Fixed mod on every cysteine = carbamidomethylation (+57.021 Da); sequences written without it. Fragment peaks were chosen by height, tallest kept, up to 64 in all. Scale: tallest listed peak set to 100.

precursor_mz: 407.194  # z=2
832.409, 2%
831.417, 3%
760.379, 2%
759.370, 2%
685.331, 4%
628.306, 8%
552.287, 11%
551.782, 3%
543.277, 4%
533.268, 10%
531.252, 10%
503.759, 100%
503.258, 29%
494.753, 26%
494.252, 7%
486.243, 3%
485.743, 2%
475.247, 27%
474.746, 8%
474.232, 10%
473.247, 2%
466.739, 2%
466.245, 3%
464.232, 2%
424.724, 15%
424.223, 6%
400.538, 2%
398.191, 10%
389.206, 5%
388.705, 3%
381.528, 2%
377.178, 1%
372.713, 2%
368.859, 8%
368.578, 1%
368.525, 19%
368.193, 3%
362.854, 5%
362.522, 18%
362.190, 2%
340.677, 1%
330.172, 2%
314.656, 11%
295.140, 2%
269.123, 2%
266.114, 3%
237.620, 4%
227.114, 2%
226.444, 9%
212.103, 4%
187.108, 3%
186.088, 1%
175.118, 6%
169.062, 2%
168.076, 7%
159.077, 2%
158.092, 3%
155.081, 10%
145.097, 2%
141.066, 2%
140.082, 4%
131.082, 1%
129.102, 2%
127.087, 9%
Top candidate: QGPGPSRD
Conf.: very strong, 99%
Mods: none
Calculated mass: 812.3777 Da
Cleavages seen: 6 of 7
Taxon: Homo sapiens
Neutral mass: 812.373 Da
Specificity: one end was not made by the enzyme
Labelled peaks:
mz,ion
314.656,y6++
531.252,y5
474.232,y4
398.191,precursor-H2O++
628.306,y6
168.076,b2-H2O
237.620,y4++
685.331,y7
158.092,a2
266.114,b3-NH3
169.062,b2-NH3
186.088,b2
377.178,y3
340.677,b7++

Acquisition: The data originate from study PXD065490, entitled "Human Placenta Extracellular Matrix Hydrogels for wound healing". The origin of the sample is Homo sapiens. Conditions of this sample: material: decellularized placental extracellular matrix. Proteins were cut into peptides with trypsin. The mass spectrometer used for acquisition was Orbitrap Exploris 480.